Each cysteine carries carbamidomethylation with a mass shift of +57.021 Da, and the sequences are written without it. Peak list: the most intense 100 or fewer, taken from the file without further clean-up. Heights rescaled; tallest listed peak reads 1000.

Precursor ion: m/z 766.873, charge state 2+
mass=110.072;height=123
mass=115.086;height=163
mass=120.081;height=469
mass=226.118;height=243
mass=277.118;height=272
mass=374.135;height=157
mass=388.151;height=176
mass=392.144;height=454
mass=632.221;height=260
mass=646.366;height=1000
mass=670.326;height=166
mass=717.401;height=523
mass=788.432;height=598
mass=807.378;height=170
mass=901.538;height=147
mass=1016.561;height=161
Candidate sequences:
- [Gln->pyro-Glu]-QEFEDLAAPIFNR: firm
Formula: C70H101N17O22
Calculated mass: 1531.7307 Da
Matched intensity: 83%
Bonds covered: 6 of 12
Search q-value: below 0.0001
Protein match: Heat shock protein 110 (hsp-110, Q05036)
Protein's organism: Caenorhabditis elegans
Precursor neutral mass: 1531.731 Da
Order not fixed by the main ion series: Q1-F3, P9-R13
Ion assignments: immonium F = 120.081, internal EF = 277.118, internal FED-H2O = 374.135, b3 = 388.151, internal FED = 392.144, b5 = 632.221, y5 = 646.366, y6 = 717.401, y7 = 788.432, y8 = 901.538, y9 = 1016.561

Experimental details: Species of origin: Caenorhabditis elegans. Conditions of this sample: material: whole animals, neuronal proteins labelled by TurboID; genotype: pan-neuronal pkc-1(A160E) gain of function; pan-neuronal TurboID; time: young adult; extract: streptavidin-enriched proteins, total peptides. Proteolysis: trypsin. Peptides were fragmented with HCD and the spectra were recorded on Q Exactive HF.